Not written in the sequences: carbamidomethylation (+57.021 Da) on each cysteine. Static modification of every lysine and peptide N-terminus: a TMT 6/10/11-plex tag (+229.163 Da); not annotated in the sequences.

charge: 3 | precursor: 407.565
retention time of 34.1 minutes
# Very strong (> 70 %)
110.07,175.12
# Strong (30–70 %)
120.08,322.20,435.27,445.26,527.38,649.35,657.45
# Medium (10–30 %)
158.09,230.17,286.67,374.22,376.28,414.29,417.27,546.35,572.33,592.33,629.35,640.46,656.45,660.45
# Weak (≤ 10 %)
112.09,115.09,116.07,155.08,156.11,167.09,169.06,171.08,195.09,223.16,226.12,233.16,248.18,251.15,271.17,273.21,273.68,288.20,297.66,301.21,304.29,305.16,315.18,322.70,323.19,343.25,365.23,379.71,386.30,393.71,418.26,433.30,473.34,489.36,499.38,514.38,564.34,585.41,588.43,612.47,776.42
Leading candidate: SGAFGHLFR (confidence 99%)
Mods: only the fixed ones; Formula: C54[13C]4H86N15[15N]O13; Intensity explained: 60%; Protein: Tubulin beta-3 chain (Tubb3, Q4QRB4); Residues: 78-86; Protein's organism: Rattus norvegicus; Stretches of unproven order: S1-G2, L7-F8
Annotation: 175.12 (y1), 435.27 (y3), 572.33 (y4), 286.67 (y4^2), 629.35 (y5), 315.18 (y5^2), 776.42 (y6), 374.22 (b2), 445.26 (b3), 592.33 (b4), 649.35 (b5), 393.71 (b6^2), 158.09 (y1-NH3), 305.16 (y2-NH3), 417.27 (a3), 564.34 (a4), 167.09 (GH-CO internal), 195.09 (GH internal), 223.16 (HL-CO internal), 251.15 (HL internal), 110.07 (imm H), 112.09 (imm R-NH3), 120.08 (imm F), 230.17 (cleaved tag)

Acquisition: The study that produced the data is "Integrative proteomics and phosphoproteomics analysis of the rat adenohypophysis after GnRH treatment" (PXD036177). Organism(s): Rattus norvegicus. Recorded for this sample: material: adenohypophysis; multiplexed conditions: negative control and GnRH (gonadorelin) treated. For digestion, trypsin was used. The instrument in this experiment was Q Exactive HF; ions were fragmented by HCD.